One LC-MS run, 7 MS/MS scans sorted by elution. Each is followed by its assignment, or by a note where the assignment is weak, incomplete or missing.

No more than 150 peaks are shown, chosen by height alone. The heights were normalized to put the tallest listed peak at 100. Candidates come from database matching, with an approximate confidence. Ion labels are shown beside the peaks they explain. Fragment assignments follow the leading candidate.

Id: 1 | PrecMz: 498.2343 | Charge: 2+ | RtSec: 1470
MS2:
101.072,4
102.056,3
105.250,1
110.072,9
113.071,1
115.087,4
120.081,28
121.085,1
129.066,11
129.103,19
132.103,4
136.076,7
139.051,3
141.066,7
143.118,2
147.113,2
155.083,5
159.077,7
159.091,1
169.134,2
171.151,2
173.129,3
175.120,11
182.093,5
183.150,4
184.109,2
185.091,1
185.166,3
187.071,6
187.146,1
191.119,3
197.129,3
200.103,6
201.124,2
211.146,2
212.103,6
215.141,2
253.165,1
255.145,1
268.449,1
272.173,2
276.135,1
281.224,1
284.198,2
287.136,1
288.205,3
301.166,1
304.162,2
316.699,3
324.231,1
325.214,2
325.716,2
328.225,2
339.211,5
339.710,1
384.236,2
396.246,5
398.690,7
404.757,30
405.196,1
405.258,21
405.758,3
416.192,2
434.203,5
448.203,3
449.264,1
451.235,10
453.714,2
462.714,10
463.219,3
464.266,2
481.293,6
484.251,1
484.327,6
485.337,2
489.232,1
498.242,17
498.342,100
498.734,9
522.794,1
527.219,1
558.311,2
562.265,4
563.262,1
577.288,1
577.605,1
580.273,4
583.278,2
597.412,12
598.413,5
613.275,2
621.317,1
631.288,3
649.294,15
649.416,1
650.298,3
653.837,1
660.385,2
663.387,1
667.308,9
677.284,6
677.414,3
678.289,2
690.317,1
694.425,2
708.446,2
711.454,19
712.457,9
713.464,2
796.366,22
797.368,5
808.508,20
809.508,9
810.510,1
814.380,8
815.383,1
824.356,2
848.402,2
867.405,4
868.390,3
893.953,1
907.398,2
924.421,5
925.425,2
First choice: no reliable match

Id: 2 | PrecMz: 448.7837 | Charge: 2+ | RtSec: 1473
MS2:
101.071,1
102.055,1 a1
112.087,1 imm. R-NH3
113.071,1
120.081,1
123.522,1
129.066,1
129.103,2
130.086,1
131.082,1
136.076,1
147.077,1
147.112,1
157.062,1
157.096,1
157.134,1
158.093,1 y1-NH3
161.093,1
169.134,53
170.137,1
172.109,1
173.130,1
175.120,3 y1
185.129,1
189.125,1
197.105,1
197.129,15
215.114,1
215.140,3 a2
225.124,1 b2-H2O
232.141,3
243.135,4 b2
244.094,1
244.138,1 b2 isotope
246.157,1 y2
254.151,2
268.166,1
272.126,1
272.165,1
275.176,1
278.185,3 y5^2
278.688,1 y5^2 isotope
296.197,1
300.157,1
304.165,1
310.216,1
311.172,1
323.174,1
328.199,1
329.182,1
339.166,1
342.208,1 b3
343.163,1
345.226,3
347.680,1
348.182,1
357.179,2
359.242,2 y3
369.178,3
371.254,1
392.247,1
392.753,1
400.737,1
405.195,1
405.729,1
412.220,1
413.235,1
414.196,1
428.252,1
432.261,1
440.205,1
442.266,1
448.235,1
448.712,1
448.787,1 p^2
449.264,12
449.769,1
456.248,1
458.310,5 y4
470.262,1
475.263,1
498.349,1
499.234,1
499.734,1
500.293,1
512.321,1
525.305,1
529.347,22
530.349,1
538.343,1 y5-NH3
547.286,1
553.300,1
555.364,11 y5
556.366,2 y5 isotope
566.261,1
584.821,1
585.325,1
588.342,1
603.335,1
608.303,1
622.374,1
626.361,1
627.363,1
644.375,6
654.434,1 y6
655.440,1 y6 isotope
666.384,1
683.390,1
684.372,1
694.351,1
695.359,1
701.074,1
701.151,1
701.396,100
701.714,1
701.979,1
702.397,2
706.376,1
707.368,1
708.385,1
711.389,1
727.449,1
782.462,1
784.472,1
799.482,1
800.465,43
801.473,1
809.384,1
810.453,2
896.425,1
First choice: ELVPVIAR
ID confidence: 85%
Lower-ranked matches: something else (15%)
Modified residues: none
Mass error: +4.2 ppm
Explained intensity: 11%
Bond coverage: 6 of 7
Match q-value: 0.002
Source protein: Anthranilate phosphoribosyltransferase (trpD, A0A1M6HGI6)

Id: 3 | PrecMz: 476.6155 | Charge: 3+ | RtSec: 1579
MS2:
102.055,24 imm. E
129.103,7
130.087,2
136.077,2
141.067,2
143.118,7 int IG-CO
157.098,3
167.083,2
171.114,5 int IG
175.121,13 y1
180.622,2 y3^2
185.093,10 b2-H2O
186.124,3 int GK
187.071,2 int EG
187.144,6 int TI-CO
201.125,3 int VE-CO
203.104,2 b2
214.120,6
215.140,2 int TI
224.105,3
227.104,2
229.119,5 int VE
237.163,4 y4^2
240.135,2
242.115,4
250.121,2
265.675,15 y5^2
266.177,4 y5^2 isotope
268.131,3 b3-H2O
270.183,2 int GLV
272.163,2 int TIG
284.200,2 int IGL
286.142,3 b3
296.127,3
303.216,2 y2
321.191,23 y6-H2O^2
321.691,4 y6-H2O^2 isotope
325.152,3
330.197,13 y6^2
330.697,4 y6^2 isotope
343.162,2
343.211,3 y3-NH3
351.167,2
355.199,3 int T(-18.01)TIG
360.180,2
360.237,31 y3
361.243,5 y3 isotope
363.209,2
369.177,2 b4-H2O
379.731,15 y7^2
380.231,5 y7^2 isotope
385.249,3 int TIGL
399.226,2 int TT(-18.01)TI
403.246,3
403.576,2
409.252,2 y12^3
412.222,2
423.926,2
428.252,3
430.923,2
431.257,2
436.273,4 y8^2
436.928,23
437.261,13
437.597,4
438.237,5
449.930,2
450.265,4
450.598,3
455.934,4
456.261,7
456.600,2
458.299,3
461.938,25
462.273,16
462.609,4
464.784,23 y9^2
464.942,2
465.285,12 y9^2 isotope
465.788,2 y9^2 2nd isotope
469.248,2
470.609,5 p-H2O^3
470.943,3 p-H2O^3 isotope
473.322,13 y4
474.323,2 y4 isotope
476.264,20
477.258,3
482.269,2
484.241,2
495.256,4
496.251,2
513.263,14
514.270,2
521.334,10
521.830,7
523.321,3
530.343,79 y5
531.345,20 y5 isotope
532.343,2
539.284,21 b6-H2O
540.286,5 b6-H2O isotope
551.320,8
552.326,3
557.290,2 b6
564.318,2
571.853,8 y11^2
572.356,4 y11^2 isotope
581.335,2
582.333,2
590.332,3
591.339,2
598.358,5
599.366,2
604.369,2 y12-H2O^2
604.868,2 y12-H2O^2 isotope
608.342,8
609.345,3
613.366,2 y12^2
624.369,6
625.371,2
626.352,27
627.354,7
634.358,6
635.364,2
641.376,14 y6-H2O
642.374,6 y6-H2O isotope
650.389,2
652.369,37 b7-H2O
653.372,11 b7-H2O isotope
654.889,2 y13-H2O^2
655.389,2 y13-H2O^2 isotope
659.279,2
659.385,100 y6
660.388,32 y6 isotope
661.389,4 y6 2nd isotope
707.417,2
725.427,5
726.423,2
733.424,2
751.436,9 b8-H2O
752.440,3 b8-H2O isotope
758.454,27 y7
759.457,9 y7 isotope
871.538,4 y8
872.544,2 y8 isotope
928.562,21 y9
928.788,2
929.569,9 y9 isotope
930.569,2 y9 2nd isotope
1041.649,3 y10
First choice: TTT(-18.01)TIGLVEGLGKR
ID confidence: 70%
Lower-ranked matches: TT(-18.01)TTIGLVEGLGKR (15%); T(-18.01)TTTIGLVEGLGKR (5%)
The fragments leave the site open.
Source protein: Formate--tetrahydrofolate ligase (fhs, A0A1M6DXT7)

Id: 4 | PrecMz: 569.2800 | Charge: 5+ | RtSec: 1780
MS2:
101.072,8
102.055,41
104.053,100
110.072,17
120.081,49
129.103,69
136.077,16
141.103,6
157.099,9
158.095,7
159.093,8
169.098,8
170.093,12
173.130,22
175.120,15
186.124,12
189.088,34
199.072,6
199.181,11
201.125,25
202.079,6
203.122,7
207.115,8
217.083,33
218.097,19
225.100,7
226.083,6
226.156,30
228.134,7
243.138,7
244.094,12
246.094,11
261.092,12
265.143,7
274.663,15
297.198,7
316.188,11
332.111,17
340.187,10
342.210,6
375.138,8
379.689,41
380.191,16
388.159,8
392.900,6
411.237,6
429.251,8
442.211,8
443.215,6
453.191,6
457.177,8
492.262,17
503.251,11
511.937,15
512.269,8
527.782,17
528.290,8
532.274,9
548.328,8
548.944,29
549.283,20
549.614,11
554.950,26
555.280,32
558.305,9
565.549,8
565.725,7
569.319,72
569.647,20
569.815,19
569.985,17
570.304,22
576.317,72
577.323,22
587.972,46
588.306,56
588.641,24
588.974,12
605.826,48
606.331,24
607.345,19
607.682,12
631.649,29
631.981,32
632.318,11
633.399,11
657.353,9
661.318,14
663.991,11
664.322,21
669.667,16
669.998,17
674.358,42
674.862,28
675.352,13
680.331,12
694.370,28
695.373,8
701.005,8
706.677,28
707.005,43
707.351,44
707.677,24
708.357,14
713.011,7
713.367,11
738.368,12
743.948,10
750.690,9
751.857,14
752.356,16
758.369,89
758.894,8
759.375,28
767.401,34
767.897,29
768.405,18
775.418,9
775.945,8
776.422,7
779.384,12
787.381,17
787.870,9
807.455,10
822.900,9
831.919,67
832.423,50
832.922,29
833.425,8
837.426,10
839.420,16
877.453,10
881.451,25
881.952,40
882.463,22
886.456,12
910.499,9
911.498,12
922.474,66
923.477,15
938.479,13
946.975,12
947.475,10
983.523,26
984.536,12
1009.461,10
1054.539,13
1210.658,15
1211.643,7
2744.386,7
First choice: no reliable match

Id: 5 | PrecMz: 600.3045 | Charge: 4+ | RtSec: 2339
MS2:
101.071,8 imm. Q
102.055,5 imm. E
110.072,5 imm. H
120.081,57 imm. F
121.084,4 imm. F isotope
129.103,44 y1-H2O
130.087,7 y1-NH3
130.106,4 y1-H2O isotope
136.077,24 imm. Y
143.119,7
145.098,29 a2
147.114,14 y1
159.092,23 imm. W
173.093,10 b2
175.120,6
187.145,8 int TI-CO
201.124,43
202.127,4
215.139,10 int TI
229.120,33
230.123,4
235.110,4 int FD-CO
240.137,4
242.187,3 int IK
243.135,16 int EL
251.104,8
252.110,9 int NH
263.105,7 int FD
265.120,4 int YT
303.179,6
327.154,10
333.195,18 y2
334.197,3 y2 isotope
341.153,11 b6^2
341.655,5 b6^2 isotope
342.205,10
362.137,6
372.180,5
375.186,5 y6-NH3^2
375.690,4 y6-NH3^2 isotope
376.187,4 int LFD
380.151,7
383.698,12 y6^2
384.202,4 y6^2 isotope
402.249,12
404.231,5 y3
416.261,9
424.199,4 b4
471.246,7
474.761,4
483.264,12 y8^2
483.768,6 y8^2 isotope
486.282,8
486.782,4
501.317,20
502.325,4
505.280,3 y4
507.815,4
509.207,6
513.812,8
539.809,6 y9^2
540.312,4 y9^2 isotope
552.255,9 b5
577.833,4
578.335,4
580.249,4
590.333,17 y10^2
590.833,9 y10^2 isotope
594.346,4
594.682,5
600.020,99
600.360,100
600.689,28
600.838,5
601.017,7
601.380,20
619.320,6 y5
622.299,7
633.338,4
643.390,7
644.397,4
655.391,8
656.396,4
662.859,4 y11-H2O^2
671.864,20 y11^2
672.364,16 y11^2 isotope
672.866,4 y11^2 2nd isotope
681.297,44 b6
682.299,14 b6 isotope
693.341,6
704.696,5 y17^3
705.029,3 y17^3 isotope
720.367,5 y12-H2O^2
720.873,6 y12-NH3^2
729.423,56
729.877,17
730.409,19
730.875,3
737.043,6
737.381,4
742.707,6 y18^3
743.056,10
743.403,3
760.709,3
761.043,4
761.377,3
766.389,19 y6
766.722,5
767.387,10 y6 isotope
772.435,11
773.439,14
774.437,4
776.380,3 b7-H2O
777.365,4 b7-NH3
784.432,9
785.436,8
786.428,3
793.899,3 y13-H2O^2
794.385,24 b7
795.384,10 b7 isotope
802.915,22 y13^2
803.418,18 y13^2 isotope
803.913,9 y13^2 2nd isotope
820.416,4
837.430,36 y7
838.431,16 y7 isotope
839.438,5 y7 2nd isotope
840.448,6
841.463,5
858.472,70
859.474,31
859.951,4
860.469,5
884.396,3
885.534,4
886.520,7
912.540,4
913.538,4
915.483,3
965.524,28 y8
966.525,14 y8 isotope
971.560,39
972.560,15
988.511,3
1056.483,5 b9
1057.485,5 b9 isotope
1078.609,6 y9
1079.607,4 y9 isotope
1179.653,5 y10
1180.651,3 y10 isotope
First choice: TANHQELFDYTIKAFNTAWK
ID confidence: 99%
Modified residues: none
Mass error: +5.6 ppm
Explained intensity: 46%
Bond coverage: 17 of 19
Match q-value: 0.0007

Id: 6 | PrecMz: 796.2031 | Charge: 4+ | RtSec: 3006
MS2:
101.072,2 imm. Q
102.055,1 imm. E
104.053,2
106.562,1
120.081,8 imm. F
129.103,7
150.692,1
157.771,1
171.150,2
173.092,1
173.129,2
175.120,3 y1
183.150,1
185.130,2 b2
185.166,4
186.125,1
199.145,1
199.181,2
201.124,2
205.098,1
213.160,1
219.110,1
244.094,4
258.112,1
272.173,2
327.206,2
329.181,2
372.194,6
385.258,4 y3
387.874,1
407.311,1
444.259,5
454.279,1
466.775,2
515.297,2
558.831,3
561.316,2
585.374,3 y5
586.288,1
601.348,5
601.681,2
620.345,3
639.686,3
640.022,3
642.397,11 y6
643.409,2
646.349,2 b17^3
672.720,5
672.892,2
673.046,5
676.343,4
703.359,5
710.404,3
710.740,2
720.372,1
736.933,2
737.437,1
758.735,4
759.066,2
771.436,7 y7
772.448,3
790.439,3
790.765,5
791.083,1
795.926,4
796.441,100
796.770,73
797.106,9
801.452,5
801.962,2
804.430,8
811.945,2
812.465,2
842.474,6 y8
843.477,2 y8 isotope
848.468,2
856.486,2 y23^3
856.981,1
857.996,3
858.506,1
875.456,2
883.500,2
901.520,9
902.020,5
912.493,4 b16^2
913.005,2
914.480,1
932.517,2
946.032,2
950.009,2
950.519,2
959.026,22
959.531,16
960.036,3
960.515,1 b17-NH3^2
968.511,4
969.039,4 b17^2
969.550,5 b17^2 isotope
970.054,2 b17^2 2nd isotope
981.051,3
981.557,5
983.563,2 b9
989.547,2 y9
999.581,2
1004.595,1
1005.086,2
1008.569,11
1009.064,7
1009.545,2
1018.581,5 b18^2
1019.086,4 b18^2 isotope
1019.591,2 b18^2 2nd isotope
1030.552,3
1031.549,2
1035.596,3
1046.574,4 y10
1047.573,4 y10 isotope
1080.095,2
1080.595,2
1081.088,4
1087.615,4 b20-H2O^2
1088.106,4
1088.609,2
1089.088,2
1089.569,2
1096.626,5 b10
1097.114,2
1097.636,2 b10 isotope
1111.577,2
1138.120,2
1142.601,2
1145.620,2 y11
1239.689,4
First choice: AIQETAQKLLQNKEVELVVGFAEGSLPLR picked at isotope +1
ID confidence: 99%
Modified residues: none
Explained intensity: 18%
Bond coverage: 15 of 28
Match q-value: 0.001
Source protein: 4Fe-4S dicluster domain-containing protein (SAMN02745219_00971, A0A1M6DM77)

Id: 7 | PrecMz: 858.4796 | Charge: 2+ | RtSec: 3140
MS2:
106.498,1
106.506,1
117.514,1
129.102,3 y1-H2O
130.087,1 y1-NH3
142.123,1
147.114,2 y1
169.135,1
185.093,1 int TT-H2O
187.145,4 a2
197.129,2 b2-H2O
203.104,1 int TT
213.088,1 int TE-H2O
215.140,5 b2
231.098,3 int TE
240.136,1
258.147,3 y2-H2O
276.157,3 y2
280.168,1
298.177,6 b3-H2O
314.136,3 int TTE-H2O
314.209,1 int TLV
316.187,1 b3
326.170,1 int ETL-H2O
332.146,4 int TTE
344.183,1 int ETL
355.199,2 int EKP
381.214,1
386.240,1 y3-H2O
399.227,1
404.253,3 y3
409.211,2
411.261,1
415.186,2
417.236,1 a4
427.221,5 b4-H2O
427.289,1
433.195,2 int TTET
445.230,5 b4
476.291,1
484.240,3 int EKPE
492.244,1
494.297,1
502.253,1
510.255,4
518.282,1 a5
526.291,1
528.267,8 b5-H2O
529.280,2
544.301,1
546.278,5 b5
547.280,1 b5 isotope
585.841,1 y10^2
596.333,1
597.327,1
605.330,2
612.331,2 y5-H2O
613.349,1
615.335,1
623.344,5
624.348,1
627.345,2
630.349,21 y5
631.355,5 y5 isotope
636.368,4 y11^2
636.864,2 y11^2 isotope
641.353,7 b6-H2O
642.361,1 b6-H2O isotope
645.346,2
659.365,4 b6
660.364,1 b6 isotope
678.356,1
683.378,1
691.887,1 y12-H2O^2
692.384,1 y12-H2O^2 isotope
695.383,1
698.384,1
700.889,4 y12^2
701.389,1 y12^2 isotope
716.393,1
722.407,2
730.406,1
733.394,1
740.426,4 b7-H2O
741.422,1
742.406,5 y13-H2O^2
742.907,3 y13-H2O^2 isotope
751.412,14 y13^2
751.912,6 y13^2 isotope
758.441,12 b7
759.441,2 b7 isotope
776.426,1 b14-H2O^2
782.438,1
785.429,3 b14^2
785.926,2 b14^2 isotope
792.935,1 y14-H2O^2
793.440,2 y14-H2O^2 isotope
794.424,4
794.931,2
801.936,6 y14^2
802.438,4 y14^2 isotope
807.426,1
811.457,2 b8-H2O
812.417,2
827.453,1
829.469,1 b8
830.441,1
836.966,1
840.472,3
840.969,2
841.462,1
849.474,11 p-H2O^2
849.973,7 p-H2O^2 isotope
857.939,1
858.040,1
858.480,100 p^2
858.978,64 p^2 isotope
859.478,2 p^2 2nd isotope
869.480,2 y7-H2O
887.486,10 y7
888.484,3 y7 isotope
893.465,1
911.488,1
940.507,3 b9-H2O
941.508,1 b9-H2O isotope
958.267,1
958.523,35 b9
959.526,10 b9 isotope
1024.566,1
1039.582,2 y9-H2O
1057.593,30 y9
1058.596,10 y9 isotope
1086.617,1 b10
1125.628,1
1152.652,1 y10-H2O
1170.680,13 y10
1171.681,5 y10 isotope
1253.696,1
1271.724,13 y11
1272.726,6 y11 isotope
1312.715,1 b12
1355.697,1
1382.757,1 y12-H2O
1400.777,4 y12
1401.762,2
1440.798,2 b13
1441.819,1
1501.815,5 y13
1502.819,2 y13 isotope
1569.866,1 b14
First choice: LTTETLVAEKPEKEK
ID confidence: 99%
Modified residues: none
Mass error: +5.5 ppm
Explained intensity: 88%
Bond coverage: 13 of 14
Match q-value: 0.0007

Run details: This one is from Desulfofundulus sp. TPOSR. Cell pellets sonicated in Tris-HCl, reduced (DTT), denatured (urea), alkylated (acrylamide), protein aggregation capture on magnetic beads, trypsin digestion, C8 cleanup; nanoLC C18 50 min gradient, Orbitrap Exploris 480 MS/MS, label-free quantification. Experimental condition: strain: TPOSR (DSM 110707); genome: GCF_011393055.1; material: cells; treatment: lactate (20 mM) as electron donor; time: mid-exponential phase. Enzymatic digestion was performed using trypsin. Instrument = Orbitrap Exploris 480; fragmentation = HCD.